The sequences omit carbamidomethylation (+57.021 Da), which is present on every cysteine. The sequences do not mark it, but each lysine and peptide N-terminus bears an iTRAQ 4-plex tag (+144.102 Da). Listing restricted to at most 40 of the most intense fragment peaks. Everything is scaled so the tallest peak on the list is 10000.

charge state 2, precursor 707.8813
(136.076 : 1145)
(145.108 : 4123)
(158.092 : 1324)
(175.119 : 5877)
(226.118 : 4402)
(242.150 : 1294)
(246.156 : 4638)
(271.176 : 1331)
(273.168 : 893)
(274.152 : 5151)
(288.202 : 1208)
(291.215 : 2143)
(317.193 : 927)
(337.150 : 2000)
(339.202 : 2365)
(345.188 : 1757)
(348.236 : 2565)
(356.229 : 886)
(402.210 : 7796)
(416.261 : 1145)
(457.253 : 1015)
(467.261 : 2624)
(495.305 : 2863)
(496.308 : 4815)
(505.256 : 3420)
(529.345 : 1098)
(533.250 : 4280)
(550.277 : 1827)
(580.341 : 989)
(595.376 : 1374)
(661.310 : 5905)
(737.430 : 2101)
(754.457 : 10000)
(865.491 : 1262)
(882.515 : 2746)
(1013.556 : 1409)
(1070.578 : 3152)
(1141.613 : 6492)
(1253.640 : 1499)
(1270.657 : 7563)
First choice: EAGMQPQLQIR (confidence 0.99)
Modified residues: only the fixed ones
Precursor error: -2.8 ppm
Matched intensity: 74%
Backbone bonds with an ion: 9 of 10
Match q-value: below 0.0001
From protein: Hypoxia up-regulated protein 1 (Hyou1, Q9JKR6)
Residues: 252-262
Organism: Mus musculus
Residues the ladder does not order: P6-Q7
Labelled peaks: y1 at 175.119, y2 at 288.202, y3 at 416.261, y4 at 529.345, y6 at 754.457, y7 at 882.515, y8 at 1013.556, y9 at 1070.578, y10 at 1141.613, b1 at 274.152, b2 at 345.188, b3 at 402.210, b4 at 533.250, b5 at 661.310, y1-NH3 at 158.092, y2-NH3 at 271.176, y6-NH3 at 737.430, y7-NH3 at 865.491, a1 at 246.156, a2 at 317.193, a4 at 505.256, int QP at 226.118, int QL at 242.150, int PQL at 339.202, int QPQL at 467.261, int PQLQI at 580.341, whole tag at 145.108

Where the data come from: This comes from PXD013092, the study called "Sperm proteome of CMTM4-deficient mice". Taxon: Mus musculus. Conditions of this sample: material: sperm; itraq mix: Cmtm4 knockout and wild type. Cleaved with trypsin. The experiment used Q Exactive as its mass spectrometer.